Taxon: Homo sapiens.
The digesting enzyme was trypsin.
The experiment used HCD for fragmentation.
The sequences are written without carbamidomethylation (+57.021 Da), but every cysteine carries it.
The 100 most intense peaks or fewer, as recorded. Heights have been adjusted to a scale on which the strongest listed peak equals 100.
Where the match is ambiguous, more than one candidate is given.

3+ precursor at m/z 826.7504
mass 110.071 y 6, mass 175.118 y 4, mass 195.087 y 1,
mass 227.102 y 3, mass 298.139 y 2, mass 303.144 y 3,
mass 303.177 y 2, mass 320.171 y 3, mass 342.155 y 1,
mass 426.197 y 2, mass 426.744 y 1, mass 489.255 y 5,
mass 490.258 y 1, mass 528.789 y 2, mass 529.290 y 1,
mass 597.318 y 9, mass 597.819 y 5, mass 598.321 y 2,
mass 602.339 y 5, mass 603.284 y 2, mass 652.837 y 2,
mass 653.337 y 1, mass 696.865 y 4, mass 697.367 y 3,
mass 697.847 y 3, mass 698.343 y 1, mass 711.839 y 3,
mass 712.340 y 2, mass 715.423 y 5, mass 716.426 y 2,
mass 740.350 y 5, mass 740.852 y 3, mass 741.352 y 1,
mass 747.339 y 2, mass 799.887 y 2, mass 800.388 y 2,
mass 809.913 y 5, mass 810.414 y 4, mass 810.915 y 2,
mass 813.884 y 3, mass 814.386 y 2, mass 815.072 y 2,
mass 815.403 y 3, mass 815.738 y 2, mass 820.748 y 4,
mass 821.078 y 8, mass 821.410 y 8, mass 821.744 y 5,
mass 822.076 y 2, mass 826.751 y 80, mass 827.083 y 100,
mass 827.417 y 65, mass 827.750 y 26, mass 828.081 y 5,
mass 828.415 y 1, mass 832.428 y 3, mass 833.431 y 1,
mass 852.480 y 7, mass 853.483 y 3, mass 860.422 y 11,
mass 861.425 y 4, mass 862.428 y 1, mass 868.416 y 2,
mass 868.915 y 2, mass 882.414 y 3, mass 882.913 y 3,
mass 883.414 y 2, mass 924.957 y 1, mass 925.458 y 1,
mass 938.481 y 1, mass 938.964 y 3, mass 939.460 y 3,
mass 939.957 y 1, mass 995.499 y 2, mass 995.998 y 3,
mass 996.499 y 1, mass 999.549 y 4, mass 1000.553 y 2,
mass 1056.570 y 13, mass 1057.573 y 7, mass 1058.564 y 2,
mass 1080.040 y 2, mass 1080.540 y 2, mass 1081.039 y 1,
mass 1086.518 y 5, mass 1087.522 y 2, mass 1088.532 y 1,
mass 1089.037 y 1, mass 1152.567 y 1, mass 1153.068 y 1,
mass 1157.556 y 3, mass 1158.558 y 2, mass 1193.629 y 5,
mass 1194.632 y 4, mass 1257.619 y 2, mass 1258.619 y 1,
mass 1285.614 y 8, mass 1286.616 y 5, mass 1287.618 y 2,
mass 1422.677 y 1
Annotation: 110.071 imm H | 175.118 y1 | 195.087 internal HG | 227.102 internal PE | 298.139 internal PEA | 303.144 b2-NH3 | 303.177 y2 | 320.171 b2 | 342.155 internal HGF | 426.197 internal PEAQ | 426.744 y6²⁺ | 489.255 y3 | 490.258 y3 isotope | 528.789 y8²⁺ | 529.290 y8²⁺ isotope | 597.318 y9²⁺ | 597.819 y9²⁺ isotope | 598.321 y9²⁺ 2nd isotope | 602.339 y4 | 603.284 b5 | 652.837 y10-NH3²⁺ | 653.337 y10-NH3²⁺ isotope | 696.865 y11²⁺ | 697.367 y11²⁺ isotope | 711.839 b13²⁺ | 712.340 b13²⁺ isotope | 715.423 y5 | 716.426 y5 isotope | 740.350 b14²⁺ | 740.852 b14²⁺ isotope | 741.352 b14²⁺ 2nd isotope | 747.339 b7 | 809.913 y13²⁺ | 810.414 y13²⁺ isotope | 810.915 y13²⁺ 2nd isotope | 813.884 b15²⁺ | 814.386 b15²⁺ isotope | 820.748 p-H2O³⁺ | 821.078 p-NH3³⁺ | 821.410 p-NH3³⁺ isotope | 821.744 p-NH3³⁺ 2nd isotope | 822.076 p-NH3³⁺ 3rd isotope | 826.751 p³⁺ | 827.083 p³⁺ isotope | 827.417 p³⁺ 2nd isotope | 827.750 p³⁺ 3rd isotope | 832.428 a8 | 833.431 a8 isotope | 852.480 y6 | 853.483 y6 isotope | 860.422 b8 | 861.425 b8 isotope | 862.428 b8 2nd isotope | 882.414 b16²⁺ | 882.913 b16²⁺ isotope | 883.414 b16²⁺ 2nd isotope | 938.481 y16²⁺ | 938.964 b17²⁺ | 939.460 b17²⁺ isotope | 939.957 b17²⁺ 2nd isotope | 995.499 b18²⁺ | 995.998 b18²⁺ isotope | 996.499 b18²⁺ 2nd isotope | 999.549 y7 | 1000.553 y7 isotope | 1056.570 y8 | 1057.573 y8 isotope | 1080.040 y19²⁺ | 1080.540 y19²⁺ isotope | 1081.039 y19²⁺ 2nd isotope | 1086.518 b10 | 1087.522 b10 isotope | 1088.532 b10 2nd isotope | 1152.567 b20²⁺ | 1153.068 b20²⁺ isotope | 1157.556 b11 | 1158.558 b11 isotope | 1193.629 y9 | 1194.632 y9 isotope | 1257.619 a12 | 1258.619 a12 isotope | 1285.614 b12 | 1286.616 b12 isotope | 1287.618 b12 2nd isotope | 1422.677 b13
Top candidate: YRGPESGLPEAQHGFHLLWQR
Match confidence: near certain
Modified residues: none; Chemical formula: C113H164N34O30; Theoretical neutral mass: 2477.2353 Da; Intensity explained: 95%; Bond coverage: 15 of 20; Stretches of unproven order: Y1-R2, G3-E5, S6-G7, P9-E10